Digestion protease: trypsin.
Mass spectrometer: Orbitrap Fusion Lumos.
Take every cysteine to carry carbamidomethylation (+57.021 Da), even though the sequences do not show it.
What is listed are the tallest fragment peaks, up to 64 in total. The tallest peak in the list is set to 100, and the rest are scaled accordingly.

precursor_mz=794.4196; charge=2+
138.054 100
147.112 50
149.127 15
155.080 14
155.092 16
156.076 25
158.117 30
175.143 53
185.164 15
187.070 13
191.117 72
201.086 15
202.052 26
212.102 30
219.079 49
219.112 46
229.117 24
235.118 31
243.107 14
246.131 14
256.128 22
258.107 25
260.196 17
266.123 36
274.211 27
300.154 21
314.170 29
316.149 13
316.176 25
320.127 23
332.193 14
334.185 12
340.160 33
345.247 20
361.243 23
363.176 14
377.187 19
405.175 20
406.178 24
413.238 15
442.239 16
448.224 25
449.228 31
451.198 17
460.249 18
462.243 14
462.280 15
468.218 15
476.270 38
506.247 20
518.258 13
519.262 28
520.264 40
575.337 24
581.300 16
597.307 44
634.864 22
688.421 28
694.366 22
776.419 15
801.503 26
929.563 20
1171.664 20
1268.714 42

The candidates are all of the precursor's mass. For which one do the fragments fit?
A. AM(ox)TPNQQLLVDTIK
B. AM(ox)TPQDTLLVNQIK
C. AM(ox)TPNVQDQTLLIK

Candidate A: AM(ox)TPNQQLLVDTIK.

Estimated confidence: near certain
Matched peaks:
147.112	y1
155.080	b2-CH4SO
219.079	b2
256.128	b3-CH4SO
260.196	y2
316.149	int. VDT
320.127	b3
340.160	int. PNQ
361.243	y3
468.218	int. PNQQ
476.270	y4
575.337	y5
581.300	int. PNQQL
634.864	y11²⁺
688.421	y6
801.503	y7
929.563	y8
1171.664	y10
1268.714	y11